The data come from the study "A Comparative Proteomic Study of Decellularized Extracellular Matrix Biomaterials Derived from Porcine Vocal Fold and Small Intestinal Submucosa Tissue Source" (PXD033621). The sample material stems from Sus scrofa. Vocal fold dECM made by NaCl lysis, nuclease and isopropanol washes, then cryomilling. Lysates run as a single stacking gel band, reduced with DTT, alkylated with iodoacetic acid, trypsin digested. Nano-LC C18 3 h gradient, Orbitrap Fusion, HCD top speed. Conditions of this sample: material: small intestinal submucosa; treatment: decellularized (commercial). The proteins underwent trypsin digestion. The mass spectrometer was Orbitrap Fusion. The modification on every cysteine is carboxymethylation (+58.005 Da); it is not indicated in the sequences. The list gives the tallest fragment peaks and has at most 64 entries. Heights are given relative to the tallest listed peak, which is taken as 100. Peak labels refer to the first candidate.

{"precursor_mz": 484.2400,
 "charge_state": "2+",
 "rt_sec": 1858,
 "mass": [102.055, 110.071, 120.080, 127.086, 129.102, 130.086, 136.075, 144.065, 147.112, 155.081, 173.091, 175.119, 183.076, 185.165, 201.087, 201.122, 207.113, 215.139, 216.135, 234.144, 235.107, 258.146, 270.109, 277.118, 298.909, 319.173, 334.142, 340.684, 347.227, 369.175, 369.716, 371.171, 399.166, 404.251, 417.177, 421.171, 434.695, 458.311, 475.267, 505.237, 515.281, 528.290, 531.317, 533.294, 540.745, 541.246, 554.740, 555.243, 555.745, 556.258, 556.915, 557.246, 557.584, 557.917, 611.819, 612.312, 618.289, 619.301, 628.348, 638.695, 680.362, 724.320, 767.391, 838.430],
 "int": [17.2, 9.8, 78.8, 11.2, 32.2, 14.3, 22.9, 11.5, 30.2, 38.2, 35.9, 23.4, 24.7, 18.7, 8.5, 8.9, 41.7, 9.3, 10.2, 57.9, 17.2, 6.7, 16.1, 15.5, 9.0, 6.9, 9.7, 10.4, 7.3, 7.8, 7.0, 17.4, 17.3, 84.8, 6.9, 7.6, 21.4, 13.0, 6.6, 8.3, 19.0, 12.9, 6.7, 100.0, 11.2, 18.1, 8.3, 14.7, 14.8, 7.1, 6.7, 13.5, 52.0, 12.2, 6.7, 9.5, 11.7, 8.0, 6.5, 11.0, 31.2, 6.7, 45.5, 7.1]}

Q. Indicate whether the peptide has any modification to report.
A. Negative.

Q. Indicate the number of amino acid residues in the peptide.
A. Its length is 9 residues.

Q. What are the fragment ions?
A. [(533.294, "y5"), (404.251, "y4"), (120.080, "imm F"), (234.144, "y2"), (767.391, "y7"), (207.113, "int(SF-CO)"), (173.091, "a2"), (129.102, "y1-H2O"), (680.362, "y6"), (147.112, "y1"), (183.076, "b2-H2O"), (515.281, "y5-H2O"), (102.055, "a1"), (235.107, "int(SF)"), (270.109, "b3-H2O"), (277.118, "int(FE)"), (130.086, "y1-NH3"), (340.684, "y6^2"), (216.135, "y2-H2O"), (334.142, "int(FEG)"), (201.122, "int(IS)"), (201.087, "b2"), (421.171, "int(SFEG)"), (347.227, "y3"), (838.430, "y8"), (417.177, "b4-H2O"), (258.146, "y5-H2O^2")]

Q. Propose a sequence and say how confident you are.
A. EASFEGISK
Assignment confidence: confident, 99%

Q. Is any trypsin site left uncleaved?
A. The peptide contains none.

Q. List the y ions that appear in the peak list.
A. y1, y2, y3, y4, y5, y6, y7 and y8.